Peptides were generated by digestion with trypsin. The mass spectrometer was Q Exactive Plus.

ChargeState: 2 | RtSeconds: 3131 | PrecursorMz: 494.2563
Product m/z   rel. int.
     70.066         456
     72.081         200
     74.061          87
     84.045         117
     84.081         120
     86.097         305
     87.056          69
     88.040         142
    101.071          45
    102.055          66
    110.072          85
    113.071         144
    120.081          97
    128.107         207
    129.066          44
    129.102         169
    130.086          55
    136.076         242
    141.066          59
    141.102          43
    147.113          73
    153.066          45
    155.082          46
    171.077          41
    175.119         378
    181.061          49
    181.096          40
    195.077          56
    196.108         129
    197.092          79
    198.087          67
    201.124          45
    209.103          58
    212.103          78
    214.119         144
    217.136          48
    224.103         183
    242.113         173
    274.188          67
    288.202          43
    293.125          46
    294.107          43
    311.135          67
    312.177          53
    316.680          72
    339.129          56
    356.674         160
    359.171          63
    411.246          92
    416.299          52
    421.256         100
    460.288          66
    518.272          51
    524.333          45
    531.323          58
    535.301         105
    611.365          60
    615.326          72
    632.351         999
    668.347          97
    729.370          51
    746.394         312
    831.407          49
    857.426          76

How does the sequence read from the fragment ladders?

The 2+ precursor ion, m/z 494.2563, has neutral mass 986.498 Da.

y series, C-terminal end first, starting from the mass of water plus a proton (19.018):
y1 175.119: +156.101 = R
y2 274.188: +99.069 = V
y3 421.256: +147.068 = F
y4 535.301: +114.045 = N
y5 632.351: +97.050 = P
y6 746.394: +114.043 = N
Interval from the last y ion to the full peptide (MH+): 241.11 = a gap that this step does not resolve

The b ions, taken from the N-terminus, build up from a proton (1.007):
b1 141.066: +140.059 = N with the terminal +26.02
b2 242.113: +101.047 = T

The match is [+26.0157]-NTNPNFVR (calculated mass 986.493 Da).

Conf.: 85%
Interpreted peaks: 70.066 (immonium P) | 72.081 (immonium V) | 74.061 (immonium T) | 87.056 (immonium N) | 113.071 (a1) | 120.081 (immonium F) | 141.066 (b1) | 175.119 (y1) | 212.103 (NP internal) | 214.119 (a2) | 224.103 (b2-H2O) | 242.113 (b2) | 274.188 (y2) | 316.680 (y5 2+) | 339.129 (b3-NH3) | 359.171 (PNF internal) | 421.256 (y3) | 518.272 (y4-NH3) | 535.301 (y4) | 615.326 (y5-NH3) | 632.351 (y5) | 729.370 (y6-NH3) | 746.394 (y6)